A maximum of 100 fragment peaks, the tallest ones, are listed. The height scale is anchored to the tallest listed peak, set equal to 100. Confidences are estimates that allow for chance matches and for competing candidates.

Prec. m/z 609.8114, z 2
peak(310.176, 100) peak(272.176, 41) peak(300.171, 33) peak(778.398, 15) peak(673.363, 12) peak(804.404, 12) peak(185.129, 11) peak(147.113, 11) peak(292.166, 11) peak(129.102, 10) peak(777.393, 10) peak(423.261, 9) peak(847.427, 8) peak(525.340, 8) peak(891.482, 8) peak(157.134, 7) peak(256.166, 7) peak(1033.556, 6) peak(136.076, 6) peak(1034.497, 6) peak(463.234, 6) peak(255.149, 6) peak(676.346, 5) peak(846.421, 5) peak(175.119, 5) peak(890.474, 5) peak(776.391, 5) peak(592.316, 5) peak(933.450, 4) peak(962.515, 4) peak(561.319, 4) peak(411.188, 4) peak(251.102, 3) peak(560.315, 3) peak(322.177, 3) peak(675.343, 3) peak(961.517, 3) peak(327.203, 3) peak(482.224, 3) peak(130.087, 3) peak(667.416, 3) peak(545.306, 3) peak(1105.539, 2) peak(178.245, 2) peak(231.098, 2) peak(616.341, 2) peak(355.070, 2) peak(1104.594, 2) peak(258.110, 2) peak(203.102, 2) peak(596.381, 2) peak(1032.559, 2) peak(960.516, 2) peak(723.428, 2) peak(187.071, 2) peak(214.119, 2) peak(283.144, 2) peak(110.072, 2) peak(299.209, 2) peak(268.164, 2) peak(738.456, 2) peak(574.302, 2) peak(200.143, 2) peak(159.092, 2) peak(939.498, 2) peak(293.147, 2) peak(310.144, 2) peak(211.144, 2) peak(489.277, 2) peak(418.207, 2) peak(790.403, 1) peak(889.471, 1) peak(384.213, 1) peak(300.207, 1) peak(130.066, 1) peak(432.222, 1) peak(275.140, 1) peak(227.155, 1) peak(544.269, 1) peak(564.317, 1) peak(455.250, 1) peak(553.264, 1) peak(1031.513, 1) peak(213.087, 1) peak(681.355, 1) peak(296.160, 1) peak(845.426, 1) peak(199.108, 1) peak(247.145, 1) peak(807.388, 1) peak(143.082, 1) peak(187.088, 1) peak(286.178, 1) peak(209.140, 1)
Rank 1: LATEMGALQER
Match probability: 90%
Alternative assignments: none in contention
PTMs: none | Chemical formula: C50H87N15O18S | Calculated monoisotopic mass: 1217.6074 Da | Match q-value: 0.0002 | Stretches of unproven order: Q9-E10
Fragment matches: 673.36 y6 | 804.40 y7 | 185.13 b2 | 157.13 a2 | 1034.50 y9 | 175.12 y1 | 933.45 y8 | 545.31 y4 | 1105.54 y10 | 616.34 y5 | 268.16 b3-H2O | 432.22 y3 | 544.27 y10-H2O++ | 553.26 y10++ | 286.18 b3

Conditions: The sample was sourced from Moorella thermoacetica ATCC 39073. Sample details: strain: ATCC 39073. Proteolysis: trypsin. The instrument was Orbitrap Fusion Lumos, and the fragmentation method was HCD.